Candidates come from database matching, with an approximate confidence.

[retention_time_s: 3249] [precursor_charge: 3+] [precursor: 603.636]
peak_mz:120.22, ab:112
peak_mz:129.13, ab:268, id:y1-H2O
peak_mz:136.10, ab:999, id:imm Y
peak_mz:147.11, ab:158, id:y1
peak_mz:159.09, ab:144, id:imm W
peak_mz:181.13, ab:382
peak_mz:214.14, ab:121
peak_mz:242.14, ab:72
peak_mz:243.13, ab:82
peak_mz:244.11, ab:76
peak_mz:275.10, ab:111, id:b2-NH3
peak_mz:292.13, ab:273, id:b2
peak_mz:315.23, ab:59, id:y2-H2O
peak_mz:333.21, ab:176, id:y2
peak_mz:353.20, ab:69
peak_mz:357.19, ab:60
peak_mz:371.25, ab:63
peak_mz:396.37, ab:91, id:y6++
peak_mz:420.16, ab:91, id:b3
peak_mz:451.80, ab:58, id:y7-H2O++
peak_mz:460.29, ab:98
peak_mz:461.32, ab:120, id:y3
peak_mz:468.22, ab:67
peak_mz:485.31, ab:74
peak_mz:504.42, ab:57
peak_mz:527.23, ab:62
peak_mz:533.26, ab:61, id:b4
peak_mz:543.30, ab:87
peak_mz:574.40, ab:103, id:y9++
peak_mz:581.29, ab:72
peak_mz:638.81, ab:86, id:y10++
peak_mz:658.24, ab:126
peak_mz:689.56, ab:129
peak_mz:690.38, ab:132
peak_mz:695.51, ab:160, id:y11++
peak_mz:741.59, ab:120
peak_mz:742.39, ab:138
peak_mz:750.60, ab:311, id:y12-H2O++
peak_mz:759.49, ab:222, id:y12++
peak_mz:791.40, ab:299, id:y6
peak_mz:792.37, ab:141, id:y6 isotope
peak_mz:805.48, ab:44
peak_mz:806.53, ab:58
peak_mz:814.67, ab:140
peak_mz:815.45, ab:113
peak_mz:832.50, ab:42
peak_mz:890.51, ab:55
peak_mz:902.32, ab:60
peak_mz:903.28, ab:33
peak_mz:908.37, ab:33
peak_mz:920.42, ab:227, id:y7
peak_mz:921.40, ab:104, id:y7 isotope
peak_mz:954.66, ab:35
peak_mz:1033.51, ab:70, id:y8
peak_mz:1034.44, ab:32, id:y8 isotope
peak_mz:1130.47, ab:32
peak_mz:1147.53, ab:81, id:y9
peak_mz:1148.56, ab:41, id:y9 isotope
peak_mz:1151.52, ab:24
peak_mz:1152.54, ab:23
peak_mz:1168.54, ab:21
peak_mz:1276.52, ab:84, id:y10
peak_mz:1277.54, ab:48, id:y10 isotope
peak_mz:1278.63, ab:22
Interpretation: YQQLENLESGWKWK
Assignment confidence: 99%
Elemental formula: C84H121N21O24; Share of listed intensity explained: 61%; Backbone bonds with an ion: 10 of 13; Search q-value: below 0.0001; Stretches of unproven order: Y1-Q2, S9-W11

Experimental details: Proteolytic enzyme: trypsin. Acquisition details: instrument Orbitrap Fusion, fragmentation HCD. Fragment masses are of low resolution, good to about 0.5 m/z.